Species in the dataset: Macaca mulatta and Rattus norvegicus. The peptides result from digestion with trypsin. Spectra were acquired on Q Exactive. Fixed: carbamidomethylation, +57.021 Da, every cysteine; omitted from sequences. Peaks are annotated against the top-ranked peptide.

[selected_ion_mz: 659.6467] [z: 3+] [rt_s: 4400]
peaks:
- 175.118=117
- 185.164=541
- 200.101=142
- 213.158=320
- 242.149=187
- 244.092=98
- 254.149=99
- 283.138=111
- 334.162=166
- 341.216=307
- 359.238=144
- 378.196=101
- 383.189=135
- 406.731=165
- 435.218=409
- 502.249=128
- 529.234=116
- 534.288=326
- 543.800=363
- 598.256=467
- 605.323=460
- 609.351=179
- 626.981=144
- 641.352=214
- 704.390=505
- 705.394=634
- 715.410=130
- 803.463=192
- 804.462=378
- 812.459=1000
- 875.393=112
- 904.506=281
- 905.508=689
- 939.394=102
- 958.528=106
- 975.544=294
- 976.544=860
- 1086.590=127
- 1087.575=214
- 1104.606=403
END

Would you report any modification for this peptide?
Yes, the peptide has phosphorylation on S5 and oxidation on M8.

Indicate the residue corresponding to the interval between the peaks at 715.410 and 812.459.
The distance between the peaks is 97.049, which fits the residue mass of proline (P), 97.053.

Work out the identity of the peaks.
175.118 = y1, 359.238 = y3, 715.410 = y7, 812.459 = y8, 406.731 = y8++, 1087.575 = y10, 641.352 = y12++, 529.234 = b4, 609.351 = y12-CH4SO++, 598.256 = b5-H3PO4, 939.394 = b8-H3PO4, 626.981 = prec-H3PO4+++, 242.149 = internal GAL

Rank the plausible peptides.
REQDS(ph)PPM(ox)KPGALDAIR
Reliability: very high
Runners-up: none close
Probable co-eluting peptide: VLQATVVAVGSGSK, 2+, precursor 658.38. Ions: 213.158 = b2, 341.216 = b3, 378.196 = y4, 435.218 = y5, 534.288 = y6, 605.323 = y7, 704.390 = y8, 803.463 = y9, 904.506 = y10, 975.544 = y11